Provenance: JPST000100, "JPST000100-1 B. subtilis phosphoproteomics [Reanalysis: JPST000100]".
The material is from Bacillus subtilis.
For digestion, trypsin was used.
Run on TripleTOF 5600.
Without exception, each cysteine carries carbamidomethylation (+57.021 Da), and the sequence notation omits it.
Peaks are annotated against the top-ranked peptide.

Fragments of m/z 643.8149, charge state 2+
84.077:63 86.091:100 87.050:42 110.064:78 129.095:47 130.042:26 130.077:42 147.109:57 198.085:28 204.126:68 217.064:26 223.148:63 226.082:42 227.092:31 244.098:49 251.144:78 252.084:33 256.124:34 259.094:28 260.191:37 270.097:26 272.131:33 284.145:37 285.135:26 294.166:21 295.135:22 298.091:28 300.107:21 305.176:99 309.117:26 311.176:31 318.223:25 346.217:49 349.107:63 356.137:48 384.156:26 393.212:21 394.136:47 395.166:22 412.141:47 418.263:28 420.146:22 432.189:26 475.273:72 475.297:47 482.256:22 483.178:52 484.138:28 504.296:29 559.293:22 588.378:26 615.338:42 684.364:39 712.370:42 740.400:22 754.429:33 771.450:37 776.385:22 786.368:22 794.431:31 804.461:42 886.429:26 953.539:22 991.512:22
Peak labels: 147.109 is y(1); 305.176 is y(3); 418.263 is y(4); 475.273 is y(5); 588.378 is y(6); 804.461 is y(8); 412.141 is b(4); 483.178 is b(5); 394.136 is b(4)-H2O
Interpretation: [Gln->pyro-Glu]-QGENADTLGLTGK [probable]
Calculated mass: 1285.6150 Da
Mass error: +0.2 ppm
Matched intensity: 19%
Backbone bonds with an ion: 7 of 12
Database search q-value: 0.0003
Organism: Bacillus subtilis
Measured neutral mass: 1285.615 Da
Order not shown by the fragments: Q1-N4, D6-T7, T11-G12